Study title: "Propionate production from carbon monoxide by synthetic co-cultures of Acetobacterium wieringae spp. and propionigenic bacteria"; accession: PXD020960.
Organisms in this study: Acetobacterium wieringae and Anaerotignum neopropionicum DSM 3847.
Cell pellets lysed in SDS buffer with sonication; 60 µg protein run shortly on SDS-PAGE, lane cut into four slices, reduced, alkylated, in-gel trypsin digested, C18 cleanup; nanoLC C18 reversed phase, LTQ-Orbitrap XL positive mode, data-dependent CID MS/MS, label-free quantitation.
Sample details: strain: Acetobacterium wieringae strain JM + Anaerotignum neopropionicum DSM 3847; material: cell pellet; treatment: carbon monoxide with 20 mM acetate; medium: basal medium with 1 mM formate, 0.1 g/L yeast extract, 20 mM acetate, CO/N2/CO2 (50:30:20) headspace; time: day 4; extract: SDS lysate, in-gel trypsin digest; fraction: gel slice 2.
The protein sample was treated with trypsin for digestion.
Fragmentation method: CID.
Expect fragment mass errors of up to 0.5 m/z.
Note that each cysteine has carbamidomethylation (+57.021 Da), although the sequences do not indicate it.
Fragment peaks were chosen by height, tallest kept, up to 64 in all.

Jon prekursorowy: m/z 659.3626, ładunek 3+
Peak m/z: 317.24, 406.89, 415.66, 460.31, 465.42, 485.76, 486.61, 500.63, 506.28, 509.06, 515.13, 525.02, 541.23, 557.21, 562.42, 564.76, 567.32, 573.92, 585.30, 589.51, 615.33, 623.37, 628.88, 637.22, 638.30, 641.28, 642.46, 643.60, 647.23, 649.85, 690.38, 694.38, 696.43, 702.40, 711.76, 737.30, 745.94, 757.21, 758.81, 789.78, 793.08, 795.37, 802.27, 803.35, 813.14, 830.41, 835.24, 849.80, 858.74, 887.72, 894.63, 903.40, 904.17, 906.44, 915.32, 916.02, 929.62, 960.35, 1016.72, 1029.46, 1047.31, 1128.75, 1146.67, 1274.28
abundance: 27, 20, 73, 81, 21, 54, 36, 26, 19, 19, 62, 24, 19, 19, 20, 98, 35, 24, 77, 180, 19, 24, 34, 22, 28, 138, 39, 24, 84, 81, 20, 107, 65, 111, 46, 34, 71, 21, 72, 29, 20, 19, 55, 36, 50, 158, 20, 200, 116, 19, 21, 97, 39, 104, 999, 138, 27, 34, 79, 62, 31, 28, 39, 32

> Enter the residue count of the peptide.
It has 18 residues.

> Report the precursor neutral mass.
First m/z − 1.00728, then × 3: 1975.066 Da.

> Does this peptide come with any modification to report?
No.

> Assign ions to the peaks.
460.31 [y4]; 589.51 [y5]; 702.40 [y6]; 830.41 [y7]; 929.62 [y8]; 465.42 [y8(2+)]; 1016.72 [y9]; 696.43 [y12(2+)]; 745.94 [y13(2+)]; 903.40 [y16(2+)]; 585.30 [b6]; 960.35 [b9]; 694.38 [b13(2+)]; 858.74 [b16(2+)]; 915.32 [b17(2+)]; 567.32 [b6-18]; 1029.46 [b10-18]; 564.76 [b11-18(2+)]; 849.80 [b16-18(2+)]; 906.44 [b17-18(2+)]

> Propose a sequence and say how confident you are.
* AVTDVVNNFSVQIESLIK	0.99

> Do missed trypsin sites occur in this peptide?
None.